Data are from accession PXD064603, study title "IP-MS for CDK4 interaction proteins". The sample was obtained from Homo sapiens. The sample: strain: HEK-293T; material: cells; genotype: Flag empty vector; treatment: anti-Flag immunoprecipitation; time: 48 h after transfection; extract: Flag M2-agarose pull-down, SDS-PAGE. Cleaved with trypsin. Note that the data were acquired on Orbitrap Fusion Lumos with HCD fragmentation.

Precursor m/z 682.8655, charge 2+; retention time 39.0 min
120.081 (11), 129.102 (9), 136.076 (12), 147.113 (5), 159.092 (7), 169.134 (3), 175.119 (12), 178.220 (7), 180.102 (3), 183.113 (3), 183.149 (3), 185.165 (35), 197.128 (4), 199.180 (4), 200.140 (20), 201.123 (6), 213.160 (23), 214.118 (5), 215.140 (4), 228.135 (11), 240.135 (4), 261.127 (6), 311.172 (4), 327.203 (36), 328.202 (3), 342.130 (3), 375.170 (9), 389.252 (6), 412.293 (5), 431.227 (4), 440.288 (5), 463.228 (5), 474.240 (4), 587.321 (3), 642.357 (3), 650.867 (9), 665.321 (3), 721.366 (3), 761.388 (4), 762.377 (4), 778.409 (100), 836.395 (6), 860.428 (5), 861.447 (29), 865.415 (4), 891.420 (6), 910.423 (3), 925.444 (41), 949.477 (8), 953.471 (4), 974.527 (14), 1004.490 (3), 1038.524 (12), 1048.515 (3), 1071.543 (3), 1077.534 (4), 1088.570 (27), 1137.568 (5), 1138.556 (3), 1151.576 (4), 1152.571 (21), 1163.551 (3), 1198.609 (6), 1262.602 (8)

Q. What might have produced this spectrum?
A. LVNIM(ox)PYELTR
ID confidence: almost certain
Could also be: nothing close

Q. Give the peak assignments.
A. {"y1 +R": 175.119, "y3 +LT": 389.252, "y6 +PYE": 778.409, "y7 +M(ox)": 925.444, "y7^2": 463.228, "y8 +I": 1038.524, "y9 +N": 1152.571, "b2 +LV": 213.160, "b3 +N": 327.203, "b4 +I": 440.288, "b5 +M(ox)": 587.321, "y6-NH3": 761.388, "y7-CH4SO": 861.447, "y7-CH4SO^2": 431.227, "y8-CH4SO": 974.527, "y9-CH4SO": 1088.570, "b9-H2O": 1071.543, "a2": 185.165, "a4": 412.293, "parent-CH4SO^2": 650.867, "internal-LT-H2O": 197.128, "internal-NI-CO": 200.140, "internal-VN": 214.118, "internal-LT": 215.140, "internal-NI": 228.135, "internal-IM(ox)": 261.127, "internal-NIM(ox)": 375.170, "internal-VNIM(ox)": 474.240, "Imm-Y": 136.076}

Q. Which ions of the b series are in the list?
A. b2, b3, b4 and b5.

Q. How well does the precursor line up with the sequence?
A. We calculate m/z 682.8658, so the error is -0.4 ppm.

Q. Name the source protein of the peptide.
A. Receptor-type tyrosine-protein phosphatase F (PTPRF, P10586), residues 1670 to 1680.

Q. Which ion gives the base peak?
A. That's y6 at m/z 778.409, in other words the last 6 residues (PYELTR), charge 1+.